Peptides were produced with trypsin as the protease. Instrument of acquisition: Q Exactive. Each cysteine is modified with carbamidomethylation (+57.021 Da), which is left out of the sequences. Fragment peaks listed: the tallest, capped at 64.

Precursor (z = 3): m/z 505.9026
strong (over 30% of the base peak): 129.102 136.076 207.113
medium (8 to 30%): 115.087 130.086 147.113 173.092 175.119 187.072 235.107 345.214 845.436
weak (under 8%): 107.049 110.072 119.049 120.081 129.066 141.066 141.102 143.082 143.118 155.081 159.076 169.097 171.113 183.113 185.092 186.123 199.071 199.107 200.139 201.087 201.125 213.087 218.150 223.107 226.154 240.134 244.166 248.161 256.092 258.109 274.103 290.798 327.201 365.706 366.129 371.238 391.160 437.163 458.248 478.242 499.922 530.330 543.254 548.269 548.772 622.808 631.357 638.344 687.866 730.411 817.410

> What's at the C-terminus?
K, that is, lysine.

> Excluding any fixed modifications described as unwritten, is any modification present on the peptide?
No, none to report.

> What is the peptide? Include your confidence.
YAADSYDAEGKPTK [0.99]

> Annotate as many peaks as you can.
  136.08 immonium Y
  129.10 y1-H2O
  207.11 a2
  147.11 y1
  235.11 b2
  115.09 int AA-CO
  345.21 y3
  845.44 y8
  187.07 int AD
  130.09 y1-NH3
  173.09 int AE-CO
  143.08 int AA
  159.08 int AD-CO
  186.12 int GK
  201.09 int AE
  366.13 int DSY
  730.41 y7
  530.33 y5
  256.09 int ADS-H2O
  171.11 int PT-CO
  258.11 int AAD
  199.11 int PT
  327.20 y3-H2O
  248.16 y2
  274.10 int ADS
  226.15 int KP
  548.27 y10^2+
  365.71 y7^2+

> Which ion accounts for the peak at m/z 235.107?
m/z 235.107: b2, the first 2 residues (YA), charge 1+.

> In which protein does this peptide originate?
Cysteinyl-tRNA synthetase class Ia DALR domain-containing protein (PANT1444_LOCUS11979, A0A7S0HN94), residues 260 to 273.

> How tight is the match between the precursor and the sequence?
Compared with the calculated m/z (505.9036), the error amounts to -1.9 ppm.

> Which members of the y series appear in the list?
y1, y2, y3, y5, y7, y8 and y10.